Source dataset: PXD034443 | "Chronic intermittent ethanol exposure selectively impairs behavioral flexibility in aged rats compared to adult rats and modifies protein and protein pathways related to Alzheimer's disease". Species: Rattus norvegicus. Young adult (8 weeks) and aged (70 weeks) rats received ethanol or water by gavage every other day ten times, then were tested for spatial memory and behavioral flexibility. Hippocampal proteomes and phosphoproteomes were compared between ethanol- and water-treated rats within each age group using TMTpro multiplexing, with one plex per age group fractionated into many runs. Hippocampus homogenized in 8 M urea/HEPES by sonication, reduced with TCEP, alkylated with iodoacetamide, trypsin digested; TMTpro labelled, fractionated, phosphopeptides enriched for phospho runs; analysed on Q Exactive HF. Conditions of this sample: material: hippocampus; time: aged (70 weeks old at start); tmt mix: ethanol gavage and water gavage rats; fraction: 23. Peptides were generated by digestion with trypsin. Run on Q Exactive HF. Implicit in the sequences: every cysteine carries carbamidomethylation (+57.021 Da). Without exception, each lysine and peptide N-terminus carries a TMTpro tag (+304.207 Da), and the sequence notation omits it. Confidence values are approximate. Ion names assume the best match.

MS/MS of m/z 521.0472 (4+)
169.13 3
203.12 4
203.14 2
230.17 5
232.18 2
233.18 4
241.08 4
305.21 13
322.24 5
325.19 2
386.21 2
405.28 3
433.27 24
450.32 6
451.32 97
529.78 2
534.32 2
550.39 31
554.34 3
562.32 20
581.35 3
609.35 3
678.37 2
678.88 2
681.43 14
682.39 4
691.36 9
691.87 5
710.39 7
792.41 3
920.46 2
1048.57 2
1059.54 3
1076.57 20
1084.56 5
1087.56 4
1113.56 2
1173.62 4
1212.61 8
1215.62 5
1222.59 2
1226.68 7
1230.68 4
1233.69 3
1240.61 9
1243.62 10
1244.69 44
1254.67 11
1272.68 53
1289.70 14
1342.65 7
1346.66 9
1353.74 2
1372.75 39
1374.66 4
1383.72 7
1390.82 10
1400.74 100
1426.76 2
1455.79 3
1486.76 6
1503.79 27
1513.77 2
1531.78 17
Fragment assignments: 451.32: y(1), 550.39: y(2), 681.43: y(3), 581.35: y(7)^2, 1390.82: y(9), 433.27: b(1), 562.32: b(2), 691.36: b(3), 792.41: b(4), 920.46: b(5), 1076.57: b(6), 1173.62: b(7), 1272.68: b(8), 1400.74: b(9), 1531.78: b(10), 1059.54: b(6)-17, 529.78: b(6)-18^2, 1254.67: b(8)-18, 1383.72: b(9)-17, 691.87: b(9)-18^2, 1513.77: b(10)-18, 405.28: a(1), 534.32: a(2), 1048.57: a(6), 1244.69: a(8), 1372.75: a(9), 1503.79: a(10), 325.19: internal PVQ, 386.21: internal TQR, 305.21: cleaved tag
Proposed peptide: QEETQRPVQMVK
Probability: 99%
Modifications: only the fixed ones; Elemental formula: C77[13C]14H155N21[15N]4O27S; Precursor error: +0.0 ppm; Bond coverage: 11 of 11; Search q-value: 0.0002; From protein: EH domain-containing protein 3 (Ehd3, Q8R491); Location: 399-410; Neutral mass: 2080.160 Da; Order not shown by the fragments: none